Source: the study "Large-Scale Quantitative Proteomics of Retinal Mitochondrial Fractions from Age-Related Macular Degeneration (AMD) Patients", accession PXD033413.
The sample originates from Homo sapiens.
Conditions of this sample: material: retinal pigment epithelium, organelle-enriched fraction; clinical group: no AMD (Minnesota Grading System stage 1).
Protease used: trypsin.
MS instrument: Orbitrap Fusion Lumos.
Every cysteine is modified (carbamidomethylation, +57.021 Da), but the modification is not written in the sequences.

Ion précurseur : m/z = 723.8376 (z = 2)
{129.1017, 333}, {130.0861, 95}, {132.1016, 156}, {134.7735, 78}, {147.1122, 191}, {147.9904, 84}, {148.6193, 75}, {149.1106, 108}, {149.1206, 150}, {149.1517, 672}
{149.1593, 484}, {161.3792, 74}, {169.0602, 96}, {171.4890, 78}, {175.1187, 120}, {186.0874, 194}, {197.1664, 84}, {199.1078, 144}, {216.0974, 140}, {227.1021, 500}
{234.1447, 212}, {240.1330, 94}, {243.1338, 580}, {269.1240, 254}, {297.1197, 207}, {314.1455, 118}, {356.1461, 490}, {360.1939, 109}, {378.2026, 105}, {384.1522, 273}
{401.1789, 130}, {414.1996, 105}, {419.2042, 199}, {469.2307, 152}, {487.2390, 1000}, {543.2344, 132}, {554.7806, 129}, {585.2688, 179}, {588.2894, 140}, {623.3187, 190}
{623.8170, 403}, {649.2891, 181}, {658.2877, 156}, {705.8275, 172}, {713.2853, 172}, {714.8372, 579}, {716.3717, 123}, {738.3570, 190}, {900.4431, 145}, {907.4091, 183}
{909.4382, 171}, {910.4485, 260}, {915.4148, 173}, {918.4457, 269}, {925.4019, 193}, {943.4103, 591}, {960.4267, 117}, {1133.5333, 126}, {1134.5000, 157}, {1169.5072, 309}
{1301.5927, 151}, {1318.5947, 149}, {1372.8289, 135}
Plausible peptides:
#1 QGGASQSDKTPEEL (near certain, 99%)
PTMs: none; Formula: C58H95N17O26; Backbone bonds with an ion: 9 of 13; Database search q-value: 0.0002; Observed mass: 1445.661 Da; Specificity: one end was not made by the enzyme
Matched peaks: y1 +L (132.1016) | y4 +PEE (487.2390) | y5 +T (588.2894) | y6 +K (716.3717) | y8 +SD (918.4457) | y10 +SQ (1133.5333) | y13 +GGA (1318.5947) | b2 +QG (186.0874) | b4 +GA (314.1455) | b5 +S (401.1789) | b10 (960.4267) | b13++ +PEE (658.2877) | y2-H2O (243.1338) | y4-H2O (469.2307) | y8-H2O (900.4431) | y13-NH3 (1301.5927) | b2-NH3 (169.0602) | b4-NH3 (297.1197) | b5-NH3 (384.1522) | b8-H2O (713.2853) | b10-NH3 (943.4103) | b12-NH3 (1169.5072) | b12-NH3++ (585.2688) | b13-H2O++ (649.2891) | precursor-H2O++ (714.8372) | int(TP) (199.1078) | int(SQ) (216.0974) | int(PE) (227.1021) | int(PEE) (356.1461)